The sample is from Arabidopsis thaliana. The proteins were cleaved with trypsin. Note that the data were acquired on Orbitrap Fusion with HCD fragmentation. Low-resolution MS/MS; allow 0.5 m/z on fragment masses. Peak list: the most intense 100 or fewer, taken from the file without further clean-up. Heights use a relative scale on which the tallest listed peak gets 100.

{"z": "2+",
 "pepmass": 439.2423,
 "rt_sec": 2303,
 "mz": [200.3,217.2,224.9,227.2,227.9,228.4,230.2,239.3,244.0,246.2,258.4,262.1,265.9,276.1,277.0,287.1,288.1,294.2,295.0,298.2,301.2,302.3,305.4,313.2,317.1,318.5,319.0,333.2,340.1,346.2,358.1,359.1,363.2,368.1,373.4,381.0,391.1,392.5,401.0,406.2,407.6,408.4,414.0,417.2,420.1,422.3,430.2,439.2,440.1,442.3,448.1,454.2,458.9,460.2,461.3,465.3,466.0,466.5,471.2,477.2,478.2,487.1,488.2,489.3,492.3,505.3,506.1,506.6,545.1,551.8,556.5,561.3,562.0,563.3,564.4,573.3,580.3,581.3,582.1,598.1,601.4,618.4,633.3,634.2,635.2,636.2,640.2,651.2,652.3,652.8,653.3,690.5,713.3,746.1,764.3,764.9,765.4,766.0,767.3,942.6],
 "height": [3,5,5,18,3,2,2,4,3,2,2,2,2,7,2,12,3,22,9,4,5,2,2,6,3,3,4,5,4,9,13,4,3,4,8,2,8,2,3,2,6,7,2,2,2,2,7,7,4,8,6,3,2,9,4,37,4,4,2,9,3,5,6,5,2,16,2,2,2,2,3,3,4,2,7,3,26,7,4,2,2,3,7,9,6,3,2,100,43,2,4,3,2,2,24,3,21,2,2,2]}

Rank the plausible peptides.
LLADGNFK
How sure: 99%

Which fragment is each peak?
227.2 [b2] | 294.2 [y2] | 298.2 [b3] | 465.3 [y4] | 580.3 [y5] | 581.3 [y5 iso1] | 633.3 [y6-H2O] | 634.2 [y6-NH3] | 651.2 [y6] | 652.3 [y6 iso1] | 764.3 [y7]

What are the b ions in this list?
b2 and b3.

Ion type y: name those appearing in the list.
y2, y4, y5, y6 and y7.

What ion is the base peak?
The ion y6 accounts for m/z 651.2: the last 6 residues (ADGNFK), charge 1+.